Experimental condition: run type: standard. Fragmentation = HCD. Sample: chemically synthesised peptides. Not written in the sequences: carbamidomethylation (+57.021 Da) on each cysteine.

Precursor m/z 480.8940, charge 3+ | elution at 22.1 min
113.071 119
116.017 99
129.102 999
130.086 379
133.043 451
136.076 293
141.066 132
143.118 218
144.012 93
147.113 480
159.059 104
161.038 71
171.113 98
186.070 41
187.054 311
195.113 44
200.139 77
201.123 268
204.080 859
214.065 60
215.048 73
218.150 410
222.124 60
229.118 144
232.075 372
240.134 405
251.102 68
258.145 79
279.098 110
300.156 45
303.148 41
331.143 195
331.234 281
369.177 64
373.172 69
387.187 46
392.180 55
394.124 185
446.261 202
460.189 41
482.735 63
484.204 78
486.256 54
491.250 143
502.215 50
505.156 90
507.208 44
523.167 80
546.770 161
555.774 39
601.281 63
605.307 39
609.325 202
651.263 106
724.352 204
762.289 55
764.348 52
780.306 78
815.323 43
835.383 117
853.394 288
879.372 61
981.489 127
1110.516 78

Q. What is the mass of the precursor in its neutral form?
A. A neutral mass of 1439.660 Da follows from (m/z − 1.00728) × 3.

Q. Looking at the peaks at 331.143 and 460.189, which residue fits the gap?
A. For a gap of 129.046, the match is glutamate (E), with residue mass 129.043.

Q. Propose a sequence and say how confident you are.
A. CAVEKEDYDLAK
Reliability: secure, 99%
Other possibilities: none found

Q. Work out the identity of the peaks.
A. 129.102 y1-H2O+; 130.086 y1-NH3+; 133.043 a1+; 136.076 Imm-Y; 143.118 internal AV-CO; 147.113 y1+; 171.113 internal AV; 200.139 y2-H2O+; 201.123 y2-NH3+; 204.080 a2+; 214.065 b2-H2O+; 218.150 y2+; 229.118 internal VE; 232.075 b2+; 240.134 internal EK-H2O; 251.102 internal DY-CO; 258.145 internal EK; 279.098 internal DY; 300.156 internal AVE; 303.148 a3+; 331.143 b3+; 331.234 y3+; 369.177 internal EKE-H2O; 373.172 internal KED; 387.187 internal EKE; 392.180 internal YDL; 394.124 internal DYD; 446.261 y4+; 460.189 b4+; 482.735 y8-NH3++; 486.256 internal VEKE; 491.250 y8++; 502.215 internal EKED; 507.208 internal DYDL; 523.167 internal EDYD; 546.770 y9-H2O++; 555.774 y9++; 605.307 y10++; 609.325 y5+; 724.352 y6+; 815.323 b7-NH3+; 835.383 y7-H2O+; 853.394 y7+; 981.489 y8+